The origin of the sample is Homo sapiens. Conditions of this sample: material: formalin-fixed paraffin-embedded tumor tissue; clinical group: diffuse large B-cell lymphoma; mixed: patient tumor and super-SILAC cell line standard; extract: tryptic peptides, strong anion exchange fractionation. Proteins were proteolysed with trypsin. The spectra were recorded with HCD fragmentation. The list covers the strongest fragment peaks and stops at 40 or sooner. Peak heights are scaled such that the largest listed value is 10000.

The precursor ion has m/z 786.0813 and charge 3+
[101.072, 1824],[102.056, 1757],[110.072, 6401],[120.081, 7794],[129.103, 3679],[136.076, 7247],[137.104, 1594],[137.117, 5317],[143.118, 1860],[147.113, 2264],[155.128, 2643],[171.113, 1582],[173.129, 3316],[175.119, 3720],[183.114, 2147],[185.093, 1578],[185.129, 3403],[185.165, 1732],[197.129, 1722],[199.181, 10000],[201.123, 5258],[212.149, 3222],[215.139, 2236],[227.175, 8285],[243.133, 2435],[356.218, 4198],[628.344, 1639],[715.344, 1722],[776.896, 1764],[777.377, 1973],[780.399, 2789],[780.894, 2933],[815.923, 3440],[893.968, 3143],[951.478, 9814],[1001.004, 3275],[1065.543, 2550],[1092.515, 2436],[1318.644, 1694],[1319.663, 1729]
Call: LLEVN[Deamidated]GVALQGAEHHEAVEALR
Confidence: 0.90
Other candidates: nothing close
Calculated monoisotopic mass: 2355.2183 Da
Mass error: +1.6 ppm
Explained intensity: 59%
Bond coverage: 8 of 21
Protein: Protein scribble homolog (SCRIB, Q14160)
Protein positions: 780-801
Taxon: Homo sapiens
Residues the ladder does not order: G6-V7, L9-Q10, G11-L21
Interpreted peaks: 199.181 a2, 951.478 y18++, 227.175 b2, 110.072 immonium H, 356.218 b3, 175.119 y1, 815.923 y15++, 185.129 int(AL), 1001.004 y19++, 893.968 y17++, 780.894 y14++ isotope, 780.399 y14++, 1065.543 y20++, 243.133 int(LE), 215.139 int(LE-CO), 143.118 int(VA-CO), 101.072 immonium Q, 776.896 b15-NH3++, 102.056 immonium E, 715.344 y13-NH3++, 1318.644 y12, 171.113 int(VA)